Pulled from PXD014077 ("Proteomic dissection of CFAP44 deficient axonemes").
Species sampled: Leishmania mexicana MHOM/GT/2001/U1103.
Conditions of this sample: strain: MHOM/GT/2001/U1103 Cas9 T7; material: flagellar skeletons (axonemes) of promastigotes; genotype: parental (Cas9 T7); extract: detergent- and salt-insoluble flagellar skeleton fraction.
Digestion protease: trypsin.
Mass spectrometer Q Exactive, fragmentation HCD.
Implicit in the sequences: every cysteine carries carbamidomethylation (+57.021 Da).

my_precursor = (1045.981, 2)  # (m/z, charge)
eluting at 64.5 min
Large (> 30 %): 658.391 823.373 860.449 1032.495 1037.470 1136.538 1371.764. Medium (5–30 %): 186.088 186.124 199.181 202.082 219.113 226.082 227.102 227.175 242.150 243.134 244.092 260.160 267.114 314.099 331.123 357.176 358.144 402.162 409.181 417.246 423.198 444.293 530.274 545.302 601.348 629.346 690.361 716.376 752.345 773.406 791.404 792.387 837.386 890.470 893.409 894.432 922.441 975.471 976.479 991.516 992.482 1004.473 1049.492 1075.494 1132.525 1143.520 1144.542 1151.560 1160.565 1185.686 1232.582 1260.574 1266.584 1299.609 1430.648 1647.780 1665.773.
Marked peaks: 260.160 y2 | 752.345 b7 | 823.373 b8 | 922.441 b9 | 1037.470 b10 | 1136.538 b11 | 1299.609 b12 | 1430.648 b13 | 242.150 y2-H2O | 243.134 y2-NH3
Peptide: GSPEMLHAVDVYMASNELQ (prob. 90%)
Mods: none
Explained intensity: 18%
Backbone bonds with an ion: 8 of 18
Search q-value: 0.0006
Residues whose order the peaks leave open: G1-H7, A14-E17, L18-Q19